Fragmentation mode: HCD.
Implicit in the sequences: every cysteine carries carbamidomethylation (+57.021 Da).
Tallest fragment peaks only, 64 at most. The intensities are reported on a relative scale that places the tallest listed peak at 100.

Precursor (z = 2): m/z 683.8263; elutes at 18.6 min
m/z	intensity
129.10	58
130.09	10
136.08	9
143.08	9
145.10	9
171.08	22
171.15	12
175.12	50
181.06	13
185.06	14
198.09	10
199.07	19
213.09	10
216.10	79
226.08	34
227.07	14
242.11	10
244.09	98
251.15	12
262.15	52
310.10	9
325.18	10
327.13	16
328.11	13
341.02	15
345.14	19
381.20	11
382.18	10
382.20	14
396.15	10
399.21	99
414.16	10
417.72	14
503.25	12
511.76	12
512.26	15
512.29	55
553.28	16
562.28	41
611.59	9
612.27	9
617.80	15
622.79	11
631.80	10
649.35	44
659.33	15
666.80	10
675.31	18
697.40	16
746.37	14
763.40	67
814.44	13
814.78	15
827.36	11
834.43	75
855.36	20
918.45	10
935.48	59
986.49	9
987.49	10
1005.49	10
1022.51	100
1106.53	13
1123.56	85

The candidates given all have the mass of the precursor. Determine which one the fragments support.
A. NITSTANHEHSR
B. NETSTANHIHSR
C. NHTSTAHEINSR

B (NETSTANHIHSR). b and y ions matched in the spectrum: 3 for A, 17 for B and 3 for C.

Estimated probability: 0.99
Peak labels: 175.12 [y1], 216.10 [a2], 226.08 [b2-H2O], 227.07 [b2-NH3], 244.09 [b2], 251.15 [HI internal], 262.15 [y2], 327.13 [b3-H2O], 328.11 [b3-NH3], 345.14 [b3], 381.20 [y3-H2O], 382.18 [y3-NH3], 382.20 [y6^2], 399.21 [y3], 414.16 [b4-H2O], 417.72 [y7^2], 503.25 [y9-NH3^2], 511.76 [y9^2], 512.26 [y9^2 13C], 512.29 [y4], 553.28 [y10-H2O^2], 562.28 [y10^2], 617.80 [y11-H2O^2], 649.35 [y5], 675.31 [precursor-NH3^2], 746.37 [y6-NH3], 763.40 [y6], 827.36 [a8], 834.43 [y7], 855.36 [b8], 918.45 [y8-NH3], 935.48 [y8], 1005.49 [y9-NH3], 1022.51 [y9], 1106.53 [y10-NH3], 1123.56 [y10]